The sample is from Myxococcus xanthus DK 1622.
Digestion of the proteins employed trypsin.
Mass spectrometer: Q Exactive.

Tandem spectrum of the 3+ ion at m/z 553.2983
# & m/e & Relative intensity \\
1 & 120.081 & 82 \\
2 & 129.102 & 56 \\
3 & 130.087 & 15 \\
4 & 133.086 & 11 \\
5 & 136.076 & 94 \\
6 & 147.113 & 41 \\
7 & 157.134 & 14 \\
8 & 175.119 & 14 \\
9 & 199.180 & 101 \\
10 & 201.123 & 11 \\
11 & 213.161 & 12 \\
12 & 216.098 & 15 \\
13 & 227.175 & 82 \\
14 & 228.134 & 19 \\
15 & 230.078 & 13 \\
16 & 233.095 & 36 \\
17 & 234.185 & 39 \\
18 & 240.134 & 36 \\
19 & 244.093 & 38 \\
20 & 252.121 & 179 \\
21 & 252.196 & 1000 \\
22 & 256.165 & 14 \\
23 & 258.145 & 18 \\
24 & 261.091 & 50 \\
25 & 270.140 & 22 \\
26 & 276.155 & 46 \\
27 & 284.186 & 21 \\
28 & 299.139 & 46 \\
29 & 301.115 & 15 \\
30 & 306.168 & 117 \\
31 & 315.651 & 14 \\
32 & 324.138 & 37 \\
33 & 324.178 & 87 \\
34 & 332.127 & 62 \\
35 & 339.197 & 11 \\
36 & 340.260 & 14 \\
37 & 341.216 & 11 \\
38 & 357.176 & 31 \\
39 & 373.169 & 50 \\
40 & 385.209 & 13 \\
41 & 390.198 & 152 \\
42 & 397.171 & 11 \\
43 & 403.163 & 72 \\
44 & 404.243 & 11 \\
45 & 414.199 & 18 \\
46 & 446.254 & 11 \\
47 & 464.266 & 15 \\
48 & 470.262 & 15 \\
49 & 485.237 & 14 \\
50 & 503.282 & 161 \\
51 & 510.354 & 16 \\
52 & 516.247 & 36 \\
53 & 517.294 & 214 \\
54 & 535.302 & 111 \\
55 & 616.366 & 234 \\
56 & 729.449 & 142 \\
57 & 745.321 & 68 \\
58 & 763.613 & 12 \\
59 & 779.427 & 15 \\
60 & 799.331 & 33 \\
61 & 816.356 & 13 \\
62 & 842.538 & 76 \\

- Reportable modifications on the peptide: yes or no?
  No reportable modification.

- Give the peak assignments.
  y(1)+	147.113
y(2)+	276.155
y(3)+	390.198
y(4)+	503.282
y(5)+	616.366
y(6)+	729.449
y(7)+	842.538
b(2)+	261.091
b(3)+	332.127
b(4)+	403.163
b(5)+	516.247
b(7)+	745.321
b(8)+	816.356
y(1)-H2O+	129.102
y(1)-NH3+	130.087
y(2)-H2O+	258.145
y(3)-NH3+	373.169
b(8)-NH3+	799.331
a(2)+	233.095
int. AAL	256.165
int. NDA	301.115
int. LIL	340.260
int. LIN	341.216
int. INE	357.176
int. EAAL	385.209
int. ALND	414.199
int. LINE	470.262

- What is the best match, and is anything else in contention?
  MEAALNDALILINEK
Posterior probability: 0.99
Other possibilities: nothing close

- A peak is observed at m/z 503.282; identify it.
  The peak at m/z 503.282 is y(4)+: the last 4 residues (INEK), charge 1+.